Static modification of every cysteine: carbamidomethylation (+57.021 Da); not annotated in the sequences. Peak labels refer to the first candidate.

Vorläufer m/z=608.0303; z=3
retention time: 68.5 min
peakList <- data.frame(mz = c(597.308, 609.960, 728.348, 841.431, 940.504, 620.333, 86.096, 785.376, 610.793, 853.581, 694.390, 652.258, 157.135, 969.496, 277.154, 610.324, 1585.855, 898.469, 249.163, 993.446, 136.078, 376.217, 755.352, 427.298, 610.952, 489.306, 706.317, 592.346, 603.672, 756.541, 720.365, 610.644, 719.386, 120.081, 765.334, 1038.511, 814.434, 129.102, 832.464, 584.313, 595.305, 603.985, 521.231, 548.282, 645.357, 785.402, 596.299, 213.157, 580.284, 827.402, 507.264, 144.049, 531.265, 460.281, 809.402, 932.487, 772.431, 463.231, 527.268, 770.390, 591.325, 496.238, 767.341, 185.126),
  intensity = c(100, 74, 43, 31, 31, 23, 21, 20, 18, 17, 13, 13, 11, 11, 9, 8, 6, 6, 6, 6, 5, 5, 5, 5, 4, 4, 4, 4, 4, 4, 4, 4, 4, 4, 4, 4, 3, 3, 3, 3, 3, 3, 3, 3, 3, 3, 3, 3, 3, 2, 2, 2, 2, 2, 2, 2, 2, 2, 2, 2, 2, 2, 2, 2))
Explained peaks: y7 756.541, y8 +P 853.581, y8^2 427.298, b7 785.376, b8 +L 898.469, b9 +A 969.496, y1-H2O 129.102, immonium L/I 86.096
Top candidate: KLQQGDDLAPGVLKIVK
Est. probability: 90%
Alternatives: none
Modified residues: none
Cleavages seen: 4 of 16
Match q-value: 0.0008
Species: Pseudomonas fluorescens
Order not shown by the fragments: K1-D7, G11-K17

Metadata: This one is from Pseudomonas fluorescens. Pseudomonas fluorescens isolates from an apple packhouse that inhibit Listeria on solid media were profiled by whole-cell lysate proteomics to compare secretion system proteins, especially the type VI secretion system, among strains. Four strains were analysed. The sample: material: cells; medium: BHI broth; time: 24 h growth; extract: whole-cell lysate, tryptic digest. The protease used was trypsin. Tandem mass spectra were obtained on TripleTOF 6600.